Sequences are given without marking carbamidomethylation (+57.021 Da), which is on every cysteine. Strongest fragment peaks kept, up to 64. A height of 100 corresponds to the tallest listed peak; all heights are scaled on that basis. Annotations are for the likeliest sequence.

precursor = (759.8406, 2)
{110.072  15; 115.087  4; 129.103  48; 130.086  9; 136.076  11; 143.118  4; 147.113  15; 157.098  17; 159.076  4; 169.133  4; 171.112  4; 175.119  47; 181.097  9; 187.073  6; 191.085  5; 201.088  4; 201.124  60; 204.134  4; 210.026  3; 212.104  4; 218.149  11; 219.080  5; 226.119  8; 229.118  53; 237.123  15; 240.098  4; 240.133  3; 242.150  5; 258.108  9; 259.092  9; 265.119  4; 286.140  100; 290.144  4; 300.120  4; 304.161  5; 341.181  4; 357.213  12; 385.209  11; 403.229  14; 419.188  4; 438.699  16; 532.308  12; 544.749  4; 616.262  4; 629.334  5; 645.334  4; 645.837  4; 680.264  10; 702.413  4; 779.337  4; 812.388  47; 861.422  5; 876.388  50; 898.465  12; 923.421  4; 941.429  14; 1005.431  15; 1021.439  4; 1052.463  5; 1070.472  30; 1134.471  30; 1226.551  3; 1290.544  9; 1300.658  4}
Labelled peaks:
- 175.119: y_1+
- 290.144: y_2+
- 419.188: y_3+
- 680.264: y_5+
- 779.337: y_6+
- 876.388: y_7+
- 438.699: y_7++
- 1005.431: y_8+
- 1134.471: y_9+
- 229.118: b_2+
- 286.140: b_3+
- 385.209: b_4+
- 812.388: y_7-CH4SO+
- 941.429: y_8-CH4SO+
- 1070.472: y_9-CH4SO+
- 201.124: a_2+
- 357.213: a_4+
- 129.103: internal-GV-CO
- 143.118: internal-LG-CO
- 157.098: internal-GV
- 171.112: internal-LG
- 259.092: internal-EE
Peptide: DLGVEEPVNM[Oxidation]EDR
Match confidence: 99%
Monoisotopic mass: 1517.6668 Da; Precursor error: -0.1 ppm; Cleavages seen: 10 of 12; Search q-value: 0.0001; From protein: NAD-dependent epimerase/dehydratase domain-containing protein (PANT1444_LOCUS4443, A0A7S0HGG7); Residues: 310-322; Organism: Phaeocystis antarctica

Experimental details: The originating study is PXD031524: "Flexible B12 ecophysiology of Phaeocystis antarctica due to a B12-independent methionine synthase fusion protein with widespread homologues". The biological source of the sample is Phaeocystis antarctica. Tryptic digests of culture proteins; trap and C18 reverse-phase nano-LC (140 min gradient) on a Q Exactive Orbitrap, data-dependent top-10 MS2, label-free. Enzyme used for proteolysis: trypsin. Tandem mass spectra were obtained on Q Exactive.